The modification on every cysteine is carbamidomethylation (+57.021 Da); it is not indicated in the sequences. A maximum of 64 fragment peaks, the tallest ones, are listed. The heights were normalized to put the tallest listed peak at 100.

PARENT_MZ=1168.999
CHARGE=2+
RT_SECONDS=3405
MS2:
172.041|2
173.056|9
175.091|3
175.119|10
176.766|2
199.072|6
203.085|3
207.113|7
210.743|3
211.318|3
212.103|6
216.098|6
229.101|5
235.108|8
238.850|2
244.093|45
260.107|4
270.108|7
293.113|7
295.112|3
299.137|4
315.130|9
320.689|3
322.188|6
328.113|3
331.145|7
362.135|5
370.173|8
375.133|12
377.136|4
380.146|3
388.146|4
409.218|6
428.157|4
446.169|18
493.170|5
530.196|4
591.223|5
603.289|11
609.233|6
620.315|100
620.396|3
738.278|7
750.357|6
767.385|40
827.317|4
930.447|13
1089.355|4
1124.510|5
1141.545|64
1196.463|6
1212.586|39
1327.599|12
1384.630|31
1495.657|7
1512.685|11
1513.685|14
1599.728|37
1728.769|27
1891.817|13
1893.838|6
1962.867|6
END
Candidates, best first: {"DGAMAYESQGDAPNYFPNSFR": "almost certain"}
Modifications: none | Chemical formula: C102H141N27O35S | Calculated monoisotopic mass: 2335.9804 Da | Share of listed intensity explained: 88% | Cleavages seen: 17 of 20 | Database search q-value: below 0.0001 | Precursor neutral mass: 2335.983 Da | Stretches of unproven order: D1-G2, P13-N14, P17-N18
What each peak is: 173.056 b2, 175.091 int AM-CO, 175.119 y1, 203.085 int AM, 207.113 int AY-CO, 212.103 int PN, 216.098 a3, 235.108 int AY, 244.093 b3, 260.107 int GAM, 293.113 int YE, 299.137 int PNS, 322.188 y2, 331.145 int GAMA, 362.135 int YES-H2O, 375.133 b4, 380.146 int YES, 388.146 int SQGD, 409.218 y3, 428.157 b5-H2O, 446.169 b5, 591.223 b6-H2O, 603.289 y5-NH3, 609.233 b6, 620.315 y5, 738.278 b7, 750.357 y6-NH3, 767.385 y6, 930.447 y7, 1124.510 y9-NH3, 1141.545 y9, 1196.463 b12, 1212.586 y10, 1327.599 y11, 1384.630 y12, 1495.657 y13-NH3, 1512.685 y13, 1513.685 y13 13C, 1599.728 y14, 1728.769 y15, 1891.817 y16, 1962.867 y17

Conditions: Digest: trypsin. Fragmented by HCD.